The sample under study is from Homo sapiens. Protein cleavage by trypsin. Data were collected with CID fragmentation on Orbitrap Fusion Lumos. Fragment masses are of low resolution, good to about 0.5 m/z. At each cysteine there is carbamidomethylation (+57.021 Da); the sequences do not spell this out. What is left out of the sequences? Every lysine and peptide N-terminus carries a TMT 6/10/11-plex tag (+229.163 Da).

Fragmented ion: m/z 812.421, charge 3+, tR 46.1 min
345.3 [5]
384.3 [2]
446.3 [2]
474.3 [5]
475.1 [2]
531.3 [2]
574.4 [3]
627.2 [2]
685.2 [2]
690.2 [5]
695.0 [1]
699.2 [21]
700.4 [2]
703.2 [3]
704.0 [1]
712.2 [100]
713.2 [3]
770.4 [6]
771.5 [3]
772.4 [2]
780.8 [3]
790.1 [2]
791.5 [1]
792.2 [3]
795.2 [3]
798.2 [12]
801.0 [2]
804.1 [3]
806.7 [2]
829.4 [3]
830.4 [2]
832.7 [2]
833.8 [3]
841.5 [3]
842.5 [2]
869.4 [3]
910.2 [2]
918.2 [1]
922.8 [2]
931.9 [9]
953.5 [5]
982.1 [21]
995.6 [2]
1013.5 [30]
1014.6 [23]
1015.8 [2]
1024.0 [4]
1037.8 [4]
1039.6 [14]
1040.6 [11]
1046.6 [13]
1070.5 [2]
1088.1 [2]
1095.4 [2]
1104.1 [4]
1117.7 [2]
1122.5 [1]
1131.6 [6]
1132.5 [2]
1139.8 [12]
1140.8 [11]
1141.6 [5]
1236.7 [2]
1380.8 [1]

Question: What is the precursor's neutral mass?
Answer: Applying (m/z − 1.00728) × 3 yields 2434.241 Da.

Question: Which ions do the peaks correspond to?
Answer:
574.4	y5
829.4	y8
1039.6	y10
712.2	y14 2+
798.2	y16 2+
345.3	b1
474.3	b2
531.3	b3
770.4	b6
841.5	b7
1013.5	b9
1070.5	b10
699.2	b13 2+
804.1	b15 2+
931.9	b18 2+
446.3	a2
475.1	b2 M+1
771.5	b6 M+1
1014.6	b9 M+1
1040.6	y10 M+1

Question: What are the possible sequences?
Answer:
#1 DEGPAAAGDGLGRPLGPTPSQSR - 99%

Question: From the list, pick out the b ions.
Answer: b1, b2, b3, b6, b7, b9, b10, b13, b15 and b18.

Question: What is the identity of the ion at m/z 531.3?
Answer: The ion at m/z 531.3 is b3, corresponding to the first 3 residues (DEG), charge 1+.

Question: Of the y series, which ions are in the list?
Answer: y5, y8, y10, y14 and y16.

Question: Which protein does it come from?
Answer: Solute carrier family 12 member 2 (SLC12A2, P55011), residues 58 to 80.